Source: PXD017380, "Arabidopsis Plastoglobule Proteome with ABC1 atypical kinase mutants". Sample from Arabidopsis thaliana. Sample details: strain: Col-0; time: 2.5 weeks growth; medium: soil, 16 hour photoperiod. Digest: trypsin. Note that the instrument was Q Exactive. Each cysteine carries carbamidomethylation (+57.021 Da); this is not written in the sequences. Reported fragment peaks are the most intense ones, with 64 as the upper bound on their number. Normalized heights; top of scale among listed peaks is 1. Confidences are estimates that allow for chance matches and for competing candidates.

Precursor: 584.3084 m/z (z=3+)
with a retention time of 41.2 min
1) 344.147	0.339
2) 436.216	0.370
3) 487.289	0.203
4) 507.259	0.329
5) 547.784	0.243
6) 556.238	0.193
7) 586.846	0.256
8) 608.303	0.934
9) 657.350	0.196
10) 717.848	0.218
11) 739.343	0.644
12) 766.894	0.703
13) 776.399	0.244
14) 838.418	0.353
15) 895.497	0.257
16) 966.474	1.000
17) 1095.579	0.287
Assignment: SIVDEIKQVMTASSSR
Match confidence: 0.90
Other contenders: none in contention
PTMs: none | Theoretical neutral mass: 1749.8931 Da | Mass error: +5.9 ppm | Bond coverage: 7 of 15 | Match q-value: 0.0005 | Observed mass: 1749.903 Da | Residues the ladder does not order: S1-I6, S13-R16
Peak labels: {"VDE internal": 344.147, "y4": 436.216, "y5": 507.259, "y10(2+)": 547.784, "y6": 608.303, "b6": 657.350, "y13-17(2+)": 717.848, "y7": 739.343, "y14-18(2+)": 766.894, "y8": 838.418, "b8-18": 895.497, "y9": 966.474}